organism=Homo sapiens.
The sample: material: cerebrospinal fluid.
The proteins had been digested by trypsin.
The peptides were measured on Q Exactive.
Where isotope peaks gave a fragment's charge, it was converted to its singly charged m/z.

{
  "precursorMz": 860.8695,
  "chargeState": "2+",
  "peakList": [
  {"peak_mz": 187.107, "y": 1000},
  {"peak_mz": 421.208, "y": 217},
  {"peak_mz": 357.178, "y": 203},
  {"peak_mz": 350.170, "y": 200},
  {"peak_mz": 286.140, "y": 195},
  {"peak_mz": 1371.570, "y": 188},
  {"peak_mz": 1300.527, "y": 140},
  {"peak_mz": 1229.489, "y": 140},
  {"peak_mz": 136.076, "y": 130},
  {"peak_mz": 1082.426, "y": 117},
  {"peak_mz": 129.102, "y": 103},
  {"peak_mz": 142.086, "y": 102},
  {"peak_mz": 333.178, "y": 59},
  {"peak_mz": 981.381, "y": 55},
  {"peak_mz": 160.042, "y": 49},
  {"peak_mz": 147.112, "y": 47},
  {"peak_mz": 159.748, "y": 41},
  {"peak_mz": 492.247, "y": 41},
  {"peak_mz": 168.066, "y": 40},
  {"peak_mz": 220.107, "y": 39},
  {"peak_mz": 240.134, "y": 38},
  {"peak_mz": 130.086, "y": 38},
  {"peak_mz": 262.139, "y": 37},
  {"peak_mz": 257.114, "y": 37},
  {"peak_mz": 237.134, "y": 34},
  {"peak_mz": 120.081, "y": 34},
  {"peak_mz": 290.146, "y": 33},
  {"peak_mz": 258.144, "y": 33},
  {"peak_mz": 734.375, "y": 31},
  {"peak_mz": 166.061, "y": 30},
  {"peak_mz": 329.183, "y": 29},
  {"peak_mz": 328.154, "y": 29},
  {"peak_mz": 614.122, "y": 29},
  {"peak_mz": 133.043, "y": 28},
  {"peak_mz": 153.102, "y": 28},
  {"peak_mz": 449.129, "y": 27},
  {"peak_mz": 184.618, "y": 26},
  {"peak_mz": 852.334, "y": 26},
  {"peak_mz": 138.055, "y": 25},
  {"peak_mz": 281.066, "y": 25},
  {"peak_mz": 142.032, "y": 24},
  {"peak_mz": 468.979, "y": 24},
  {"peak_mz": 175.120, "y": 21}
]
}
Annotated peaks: 147.11 (y1 +K) | 262.14 (y2 +D) | 333.18 (y3 +A) | 852.33 (y7) | 981.38 (y8 +E) | 1082.43 (y9 +T) | 1229.49 (y10 +F) | 1300.53 (y11 +A) | 1371.57 (y12 +A) | 350.17 (b2 +YK(+58.01)) | 421.21 (b3 +A) | 492.25 (b4 +A) | 129.10 (y1-H2O) | 130.09 (y1-NH3) | 329.18 (K(+58.01)AA internal) | 449.13 (C(+57.02)C(+57.02)Q internal) | 120.08 (imm F) | 133.04 (imm C(cam)) | 136.08 (imm Y)
Proposed peptide: YK(+58.01)AAFTEC(+57.02)C(+57.02)QAADK
Assignment confidence: 65%
Other contenders: (+58.01)-YKAAFTEC(+57.02)C(+57.02)QAADK, probability 10%
Positional isomers that this scan does not fully resolve.